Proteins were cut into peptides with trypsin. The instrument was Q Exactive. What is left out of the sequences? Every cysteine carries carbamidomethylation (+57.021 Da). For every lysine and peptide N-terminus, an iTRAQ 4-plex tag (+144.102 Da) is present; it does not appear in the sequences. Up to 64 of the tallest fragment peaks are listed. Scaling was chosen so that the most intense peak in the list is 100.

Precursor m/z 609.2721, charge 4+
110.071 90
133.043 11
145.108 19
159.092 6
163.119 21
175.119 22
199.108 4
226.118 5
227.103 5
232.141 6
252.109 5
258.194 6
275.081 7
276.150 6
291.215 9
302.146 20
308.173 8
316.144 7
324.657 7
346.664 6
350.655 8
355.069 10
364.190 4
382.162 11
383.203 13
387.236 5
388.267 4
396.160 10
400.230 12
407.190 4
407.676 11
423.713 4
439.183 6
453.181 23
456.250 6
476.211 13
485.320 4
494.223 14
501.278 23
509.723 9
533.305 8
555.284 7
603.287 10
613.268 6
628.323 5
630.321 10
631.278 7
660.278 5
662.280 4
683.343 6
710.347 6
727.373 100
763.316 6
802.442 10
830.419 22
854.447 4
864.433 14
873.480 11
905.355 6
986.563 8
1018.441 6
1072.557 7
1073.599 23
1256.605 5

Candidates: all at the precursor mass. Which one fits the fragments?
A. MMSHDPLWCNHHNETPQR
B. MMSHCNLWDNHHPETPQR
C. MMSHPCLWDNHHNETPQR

The answer is B, MMSHCNLWDNHHPETPQR.

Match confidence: secure
Peak annotations: H immonium = 110.07, C(cam) immonium = 133.04, cleaved tag = 145.11, W immonium = 159.09, y1 = 175.12, internal-TP = 199.11, internal-PQ = 226.12, internal-PE = 227.10, internal-NH = 252.11, internal-CN = 275.08, b1 = 276.15, b4(2+) = 316.14, y6(2+) = 364.19, y3-NH3 = 383.20, b5(2+) = 396.16, y3 = 400.23, b2 = 407.19, y7-H2O(2+) = 423.71, b6(2+) = 453.18, b3-H2O = 476.21, b3 = 494.22, y4 = 501.28, b7(2+) = 509.72, a4 = 603.29, b4-H2O = 613.27, y5 = 630.32, b4 = 631.28, b9(2+) = 660.28, y6-NH3 = 710.35, y6 = 727.37, y7 = 864.43, b6 = 905.36, b7 = 1018.44